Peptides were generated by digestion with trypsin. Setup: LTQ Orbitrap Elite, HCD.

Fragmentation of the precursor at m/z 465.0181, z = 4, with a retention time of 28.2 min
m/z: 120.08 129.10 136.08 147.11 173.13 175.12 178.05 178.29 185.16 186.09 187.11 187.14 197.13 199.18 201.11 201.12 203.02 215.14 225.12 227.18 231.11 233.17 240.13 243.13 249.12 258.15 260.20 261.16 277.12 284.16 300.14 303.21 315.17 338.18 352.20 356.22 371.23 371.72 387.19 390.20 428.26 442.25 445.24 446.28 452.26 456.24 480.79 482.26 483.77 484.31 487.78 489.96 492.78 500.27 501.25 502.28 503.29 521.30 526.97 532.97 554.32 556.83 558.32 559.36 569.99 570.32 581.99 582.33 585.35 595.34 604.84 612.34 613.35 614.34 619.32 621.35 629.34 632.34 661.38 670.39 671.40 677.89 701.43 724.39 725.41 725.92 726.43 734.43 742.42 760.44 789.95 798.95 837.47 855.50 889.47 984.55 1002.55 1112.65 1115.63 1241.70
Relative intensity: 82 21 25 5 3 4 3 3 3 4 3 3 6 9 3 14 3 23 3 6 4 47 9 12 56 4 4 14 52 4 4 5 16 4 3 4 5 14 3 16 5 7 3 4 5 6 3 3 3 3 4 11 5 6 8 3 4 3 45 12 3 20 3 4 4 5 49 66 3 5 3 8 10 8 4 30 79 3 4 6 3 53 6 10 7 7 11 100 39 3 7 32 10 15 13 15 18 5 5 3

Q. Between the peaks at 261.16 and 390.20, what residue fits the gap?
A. The spacing comes out at 129.04. That corresponds to glutamate (E), residue mass 129.04.

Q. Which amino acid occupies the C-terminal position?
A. The residue is lysine (K).

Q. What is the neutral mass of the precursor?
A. Evaluating 4 × (m/z − 1.00728) gives 1856.043 Da.

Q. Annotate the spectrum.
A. [(734.43, "y11++"), (120.08, "imm F"), (629.34, "y4+"), (582.33, "y13+++ M+1"), (249.12, "int(FE-CO)"), (677.89, "y10++"), (277.12, "int(FE)"), (581.99, "y13+++"), (233.17, "a2+"), (742.42, "y5+"), (798.95, "y12++"), (621.35, "y9++"), (136.08, "imm Y"), (215.14, "int(EL-CO)"), (129.10, "y1-H2O+"), (556.83, "y8++"), (1002.55, "b8+"), (315.17, "y4++"), (390.20, "b3+"), (855.50, "y6+"), (984.55, "y7+"), (261.16, "b2+"), (371.72, "y5++"), (532.97, "y12+++"), (243.13, "int(EL)"), (726.43, "y11-NH3++ M+1"), (489.96, "y11+++"), (199.18, "int(LL-CO)"), (240.13, "int(EK-H2O)"), (612.34, "y9-H2O++"), (789.95, "y12-H2O++"), (725.92, "y11-NH3++"), (227.18, "int(LL)"), (500.27, "int(LEKE)"), (147.11, "y1+"), (492.78, "y7++"), (371.23, "int(LEK)"), (1115.63, "b9+"), (452.26, "y10+++"), (1112.65, "y8+"), (428.26, "y6++"), (303.21, "y2+"), (356.22, "int(ELL)"), (503.29, "b4+"), (258.15, "int(EK)"), (225.12, "int(EL-H2O)"), (558.32, "b9++"), (387.19, "int(EKE)"), (483.77, "y7-H2O++"), (1241.70, "y9+")]

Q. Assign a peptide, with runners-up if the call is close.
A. LFELLEKEILYYRK
Posterior probability: 99%

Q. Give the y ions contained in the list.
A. y1, y2, y4, y5, y6, y7, y8, y9, y10, y11, y12 and y13.

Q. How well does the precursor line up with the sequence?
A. Error in ppm: -0.8 (calculated m/z 465.0185).

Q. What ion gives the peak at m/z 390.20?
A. The m/z 390.20 peak is b3+, meaning the first 3 residues (LFE), charge 1+.